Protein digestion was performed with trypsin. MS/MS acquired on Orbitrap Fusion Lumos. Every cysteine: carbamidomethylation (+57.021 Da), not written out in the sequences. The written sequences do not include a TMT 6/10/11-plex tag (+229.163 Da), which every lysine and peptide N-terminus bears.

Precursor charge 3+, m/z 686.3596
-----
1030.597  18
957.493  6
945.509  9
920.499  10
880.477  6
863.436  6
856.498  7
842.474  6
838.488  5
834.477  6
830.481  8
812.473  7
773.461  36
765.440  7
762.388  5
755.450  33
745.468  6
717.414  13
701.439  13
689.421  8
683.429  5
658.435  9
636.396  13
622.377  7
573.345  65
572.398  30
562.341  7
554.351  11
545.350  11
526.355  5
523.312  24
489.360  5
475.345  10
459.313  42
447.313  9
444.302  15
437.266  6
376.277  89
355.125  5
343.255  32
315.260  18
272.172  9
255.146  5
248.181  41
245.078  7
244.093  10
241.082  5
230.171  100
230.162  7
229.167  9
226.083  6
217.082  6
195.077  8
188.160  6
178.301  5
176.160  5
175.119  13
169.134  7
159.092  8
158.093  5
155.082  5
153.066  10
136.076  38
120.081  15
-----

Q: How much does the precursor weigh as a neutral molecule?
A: 2056.057 Da, from (m/z − 1.00728) × 3.

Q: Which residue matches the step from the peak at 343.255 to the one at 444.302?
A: The gap amounts to 101.047; the matching residue is threonine (T) at residue mass 101.048.

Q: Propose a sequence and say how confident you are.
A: LTELSM[Oxidation]QDEELM[Oxidation]K
Confidence: 99%

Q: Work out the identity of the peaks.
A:
230.171	whole tag
315.260	a1
343.255	b1
376.277	y1
444.302	b2
459.313	y2-CH4SO
523.312	y2
545.350	a3
572.398	y3-CH4SO
573.345	b3
636.396	y3
701.439	y4-CH4SO
745.468	a5
755.450	b5-H2O
765.440	y4
773.461	b5
830.481	y5-CH4SO
856.498	b6-CH4SO
920.499	b6
945.509	y6-CH4SO

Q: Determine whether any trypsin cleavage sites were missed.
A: No, none.